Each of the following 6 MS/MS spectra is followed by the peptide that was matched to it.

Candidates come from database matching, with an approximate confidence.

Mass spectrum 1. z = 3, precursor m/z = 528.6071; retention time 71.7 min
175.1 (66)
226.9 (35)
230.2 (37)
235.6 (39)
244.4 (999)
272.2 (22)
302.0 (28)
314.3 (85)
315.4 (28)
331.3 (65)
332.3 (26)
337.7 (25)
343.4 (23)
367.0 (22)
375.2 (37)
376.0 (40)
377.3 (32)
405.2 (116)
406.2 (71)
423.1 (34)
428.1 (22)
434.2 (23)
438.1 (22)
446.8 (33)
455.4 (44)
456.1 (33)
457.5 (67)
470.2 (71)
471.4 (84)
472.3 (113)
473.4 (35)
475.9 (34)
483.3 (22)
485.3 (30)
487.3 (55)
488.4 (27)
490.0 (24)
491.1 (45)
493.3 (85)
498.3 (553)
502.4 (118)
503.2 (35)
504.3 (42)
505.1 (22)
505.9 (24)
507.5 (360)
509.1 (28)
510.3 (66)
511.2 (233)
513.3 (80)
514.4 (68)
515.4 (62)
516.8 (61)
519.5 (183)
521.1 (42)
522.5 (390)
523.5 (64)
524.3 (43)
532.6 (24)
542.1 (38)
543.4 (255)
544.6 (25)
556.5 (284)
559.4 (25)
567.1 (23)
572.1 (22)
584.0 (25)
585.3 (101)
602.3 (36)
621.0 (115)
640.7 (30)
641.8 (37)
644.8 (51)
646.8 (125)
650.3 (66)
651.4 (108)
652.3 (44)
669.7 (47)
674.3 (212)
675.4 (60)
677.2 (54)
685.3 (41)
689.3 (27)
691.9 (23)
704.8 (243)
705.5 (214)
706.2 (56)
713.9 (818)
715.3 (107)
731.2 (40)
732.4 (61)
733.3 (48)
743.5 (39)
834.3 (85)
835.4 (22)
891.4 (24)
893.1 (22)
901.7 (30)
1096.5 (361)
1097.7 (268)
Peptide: (+229.16)-LEAMC(+57.02)FDGVRR picked at isotope +1
Posterior probability: 0.99
What each peak is: 175.1 y1; 487.3 y4; 244.4 y4²⁺; 602.3 y5; 375.2 y6²⁺; 556.5 y9²⁺; 621.0 y10²⁺; 472.3 b2; 543.4 b3; 674.3 b4; 834.3 b5; 1096.5 b7; 704.8 b10²⁺; 585.3 y5-NH3; 522.5 parent-H2O³⁺; 473.4 b2 isotope; 544.6 b3 isotope; 675.4 b4 isotope; 835.4 b5 isotope; 1097.7 b7 isotope

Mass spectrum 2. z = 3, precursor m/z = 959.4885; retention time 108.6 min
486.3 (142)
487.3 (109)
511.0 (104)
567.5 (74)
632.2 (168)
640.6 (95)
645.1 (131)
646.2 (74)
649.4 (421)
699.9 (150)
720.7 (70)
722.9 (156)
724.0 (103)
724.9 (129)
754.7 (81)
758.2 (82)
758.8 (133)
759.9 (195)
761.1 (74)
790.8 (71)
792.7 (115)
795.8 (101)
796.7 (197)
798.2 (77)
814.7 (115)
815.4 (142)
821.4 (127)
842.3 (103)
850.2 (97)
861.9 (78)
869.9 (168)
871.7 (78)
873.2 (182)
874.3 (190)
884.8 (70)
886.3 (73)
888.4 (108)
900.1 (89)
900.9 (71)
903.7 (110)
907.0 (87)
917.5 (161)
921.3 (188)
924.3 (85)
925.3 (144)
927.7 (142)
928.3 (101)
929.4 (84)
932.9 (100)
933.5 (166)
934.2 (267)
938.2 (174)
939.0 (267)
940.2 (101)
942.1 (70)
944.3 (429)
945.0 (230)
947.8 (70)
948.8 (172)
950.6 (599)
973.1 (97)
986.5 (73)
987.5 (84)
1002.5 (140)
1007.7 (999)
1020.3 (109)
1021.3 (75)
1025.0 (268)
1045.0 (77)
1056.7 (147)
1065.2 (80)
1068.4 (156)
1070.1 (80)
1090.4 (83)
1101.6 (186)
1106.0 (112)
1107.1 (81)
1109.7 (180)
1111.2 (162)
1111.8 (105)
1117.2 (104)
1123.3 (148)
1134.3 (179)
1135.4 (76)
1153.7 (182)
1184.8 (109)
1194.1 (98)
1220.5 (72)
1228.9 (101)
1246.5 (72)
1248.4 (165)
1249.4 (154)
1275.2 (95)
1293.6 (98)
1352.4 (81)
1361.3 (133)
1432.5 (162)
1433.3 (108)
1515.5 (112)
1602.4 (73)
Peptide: (+229.16)-VGMDSTTVNYFALFEVIN(+0.98)HSFVR
Posterior probability: 0.95
What each peak is: 645.1 y5; 873.2 y7; 1248.4 y10; 1432.5 y12; 790.8 y13²⁺; 871.7 y14²⁺; 1246.5 y21²⁺; 632.2 b4; 921.3 b7; 1020.3 b8; 1134.3 b9; 649.4 b10²⁺; 722.9 b11²⁺; 1515.5 b12; 758.2 b12²⁺; 814.7 b13²⁺; 888.4 b14²⁺; 1002.5 b16²⁺; 1184.8 b19²⁺; 944.3 b15-H2O²⁺ or b15-NH3²⁺; 1021.3 b8 isotope; 1135.4 b9 isotope; 1249.4 y10 isotope; 1433.3 y12 isotope

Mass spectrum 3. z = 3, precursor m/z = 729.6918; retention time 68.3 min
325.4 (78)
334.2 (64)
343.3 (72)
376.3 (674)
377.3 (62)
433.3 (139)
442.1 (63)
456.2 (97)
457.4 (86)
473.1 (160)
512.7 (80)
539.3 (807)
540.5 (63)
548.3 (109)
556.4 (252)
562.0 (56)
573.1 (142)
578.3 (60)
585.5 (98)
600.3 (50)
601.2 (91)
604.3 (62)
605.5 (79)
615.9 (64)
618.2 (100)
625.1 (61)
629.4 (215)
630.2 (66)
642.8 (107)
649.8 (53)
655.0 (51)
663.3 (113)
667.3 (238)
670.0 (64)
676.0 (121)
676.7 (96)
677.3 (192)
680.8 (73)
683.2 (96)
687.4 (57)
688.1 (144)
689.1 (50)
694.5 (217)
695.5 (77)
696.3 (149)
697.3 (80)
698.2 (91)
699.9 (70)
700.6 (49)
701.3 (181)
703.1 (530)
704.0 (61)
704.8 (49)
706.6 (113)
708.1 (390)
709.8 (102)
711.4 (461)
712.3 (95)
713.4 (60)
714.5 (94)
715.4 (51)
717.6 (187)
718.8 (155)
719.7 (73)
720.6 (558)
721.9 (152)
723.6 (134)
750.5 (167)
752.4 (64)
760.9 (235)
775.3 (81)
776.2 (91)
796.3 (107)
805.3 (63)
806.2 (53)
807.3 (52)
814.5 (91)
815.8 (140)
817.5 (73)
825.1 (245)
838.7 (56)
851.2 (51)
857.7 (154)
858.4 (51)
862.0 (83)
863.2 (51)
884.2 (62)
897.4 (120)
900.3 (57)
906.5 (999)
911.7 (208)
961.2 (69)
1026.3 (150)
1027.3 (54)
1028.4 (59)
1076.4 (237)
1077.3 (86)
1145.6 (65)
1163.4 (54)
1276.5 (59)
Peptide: TGSNISGASSDVSLDEQYK(+229.16)
Posterior probability: 0.99
What each peak is: 376.3 y1; 539.3 y2; 667.3 y3; 796.3 y4; 512.7 y6²⁺; 556.4 y7²⁺; 663.3 y9²⁺; 750.5 y11²⁺; 814.5 y13²⁺; 857.7 y14²⁺; 473.1 b5; 775.3 b9; 1076.4 b12; 1163.4 b13; 1276.5 b14; 696.3 b15²⁺; 760.9 b16²⁺; 825.1 b17²⁺; 906.5 b18²⁺; 897.4 b18-H2O²⁺; 456.2 b5-NH3 or y5²⁺; 377.3 y1 isotope; 540.5 y2 isotope; 1077.3 b12 isotope

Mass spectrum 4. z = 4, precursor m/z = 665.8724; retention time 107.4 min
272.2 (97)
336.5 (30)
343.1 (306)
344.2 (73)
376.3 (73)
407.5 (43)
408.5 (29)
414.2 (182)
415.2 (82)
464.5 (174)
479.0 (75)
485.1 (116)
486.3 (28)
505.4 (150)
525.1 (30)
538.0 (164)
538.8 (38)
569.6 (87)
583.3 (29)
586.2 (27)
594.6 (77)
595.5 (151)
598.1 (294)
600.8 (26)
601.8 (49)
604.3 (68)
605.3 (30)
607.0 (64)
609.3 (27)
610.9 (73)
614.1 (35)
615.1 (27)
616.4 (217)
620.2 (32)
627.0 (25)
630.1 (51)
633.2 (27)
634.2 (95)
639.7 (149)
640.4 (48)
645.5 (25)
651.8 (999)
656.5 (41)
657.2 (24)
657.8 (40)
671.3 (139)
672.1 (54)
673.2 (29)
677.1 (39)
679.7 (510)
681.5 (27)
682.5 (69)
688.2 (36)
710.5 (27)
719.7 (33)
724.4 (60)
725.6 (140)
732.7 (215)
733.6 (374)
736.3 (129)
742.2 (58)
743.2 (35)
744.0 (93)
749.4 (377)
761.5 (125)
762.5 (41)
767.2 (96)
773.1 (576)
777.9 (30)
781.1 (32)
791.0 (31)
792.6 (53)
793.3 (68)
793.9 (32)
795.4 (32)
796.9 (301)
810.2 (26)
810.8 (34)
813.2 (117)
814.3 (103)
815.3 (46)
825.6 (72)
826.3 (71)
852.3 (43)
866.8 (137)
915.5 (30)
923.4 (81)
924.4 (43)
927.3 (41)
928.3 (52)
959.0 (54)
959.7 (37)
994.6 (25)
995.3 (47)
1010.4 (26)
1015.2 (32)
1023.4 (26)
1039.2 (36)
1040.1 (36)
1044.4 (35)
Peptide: (+229.16)-NFLPILFNLYGQPVAAGEAAAPR picked at isotope +2
Posterior probability: 0.99
What each peak is: 272.2 y2; 343.1 y3; 414.2 y4; 485.1 y5; 671.3 y7; 813.2 y9; 505.4 y11²⁺; 569.6 y12²⁺; 598.1 y13²⁺; 679.7 y14²⁺; 736.3 y15²⁺; 866.8 y17²⁺; 604.3 b3; 538.0 b7²⁺; 761.5 b11²⁺; 923.4 b14²⁺ or y18²⁺; 486.3 y5 isotope; 605.3 b3 isotope; 672.1 y7 isotope

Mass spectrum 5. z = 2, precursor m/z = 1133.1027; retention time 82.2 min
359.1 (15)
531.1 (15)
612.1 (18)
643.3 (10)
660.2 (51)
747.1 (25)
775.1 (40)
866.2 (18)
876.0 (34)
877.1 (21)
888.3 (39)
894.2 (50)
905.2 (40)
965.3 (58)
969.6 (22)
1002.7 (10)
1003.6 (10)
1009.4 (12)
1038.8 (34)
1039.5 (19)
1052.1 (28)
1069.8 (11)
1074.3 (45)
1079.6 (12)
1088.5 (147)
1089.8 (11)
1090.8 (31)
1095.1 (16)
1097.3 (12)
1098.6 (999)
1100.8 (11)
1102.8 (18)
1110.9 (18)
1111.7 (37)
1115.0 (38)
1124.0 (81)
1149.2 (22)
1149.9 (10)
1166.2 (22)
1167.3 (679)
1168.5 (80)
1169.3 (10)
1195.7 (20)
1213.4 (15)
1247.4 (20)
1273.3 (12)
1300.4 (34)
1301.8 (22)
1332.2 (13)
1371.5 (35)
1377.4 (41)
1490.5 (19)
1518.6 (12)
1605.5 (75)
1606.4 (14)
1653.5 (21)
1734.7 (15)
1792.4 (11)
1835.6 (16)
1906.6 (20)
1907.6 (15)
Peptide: (+229.16)-EATESFASDPILYRPVAVA
Posterior probability: 0.99
What each peak is: 775.1 y7; 888.3 y8; 1098.6 y10; 1300.4 y12; 1371.5 y13; 1605.5 y15; 660.2 b4; 747.1 b5; 894.2 b6; 965.3 b7; 1052.1 b8; 1167.3 b9; 1377.4 b11; 1490.5 b12; 1653.5 b13; 905.2 b14²⁺; 1038.8 b17²⁺; 1088.5 b18²⁺; 1149.2 b9-H2O; 1124.0 parent-H2O²⁺; 1168.5 b9 isotope; 1606.4 y15 isotope

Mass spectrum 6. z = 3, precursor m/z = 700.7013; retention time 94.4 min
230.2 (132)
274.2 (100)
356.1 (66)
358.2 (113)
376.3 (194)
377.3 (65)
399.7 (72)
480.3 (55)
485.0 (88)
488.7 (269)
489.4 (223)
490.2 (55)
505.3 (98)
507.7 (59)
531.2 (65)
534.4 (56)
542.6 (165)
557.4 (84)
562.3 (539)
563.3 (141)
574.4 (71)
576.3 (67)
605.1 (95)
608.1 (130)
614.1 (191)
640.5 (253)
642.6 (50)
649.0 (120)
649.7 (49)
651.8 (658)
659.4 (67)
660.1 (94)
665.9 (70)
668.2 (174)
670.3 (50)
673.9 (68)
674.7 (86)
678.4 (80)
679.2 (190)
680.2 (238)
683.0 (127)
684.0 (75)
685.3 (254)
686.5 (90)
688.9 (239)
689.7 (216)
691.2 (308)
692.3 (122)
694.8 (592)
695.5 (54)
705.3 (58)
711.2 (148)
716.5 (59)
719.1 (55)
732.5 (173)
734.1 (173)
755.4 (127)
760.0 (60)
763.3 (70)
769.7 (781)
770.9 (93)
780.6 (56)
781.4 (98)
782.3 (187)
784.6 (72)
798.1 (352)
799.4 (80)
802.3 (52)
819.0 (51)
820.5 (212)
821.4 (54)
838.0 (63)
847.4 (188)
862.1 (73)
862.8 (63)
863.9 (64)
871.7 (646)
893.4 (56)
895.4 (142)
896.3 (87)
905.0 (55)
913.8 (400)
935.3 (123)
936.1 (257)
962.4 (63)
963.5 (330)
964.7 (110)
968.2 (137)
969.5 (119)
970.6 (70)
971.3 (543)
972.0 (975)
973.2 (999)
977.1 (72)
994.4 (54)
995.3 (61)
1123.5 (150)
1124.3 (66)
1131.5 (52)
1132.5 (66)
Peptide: (+229.16)-ATEPGLFSVWAHNGEVR picked at isotope +1
Posterior probability: 0.99
What each peak is: 274.2 y2; 574.4 y5; 711.2 y6; 782.3 y7; 485.0 y8²⁺; 534.4 y9²⁺; 651.8 y11²⁺; 531.2 b3; 685.3 b5; 1131.5 b9; 659.4 b10²⁺; 820.5 b13²⁺; 913.8 b15²⁺; 686.5 b5 isotope

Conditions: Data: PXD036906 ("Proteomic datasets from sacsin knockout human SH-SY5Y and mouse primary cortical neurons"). Organism of origin: Mus musculus. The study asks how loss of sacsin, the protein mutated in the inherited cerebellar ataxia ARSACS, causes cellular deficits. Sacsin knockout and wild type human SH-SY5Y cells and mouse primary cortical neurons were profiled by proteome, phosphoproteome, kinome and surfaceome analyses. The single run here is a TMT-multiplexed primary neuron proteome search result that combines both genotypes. Cleavage enzyme: trypsin. Peptides were fragmented with CID. Expect fragment mass errors of up to 0.5 m/z.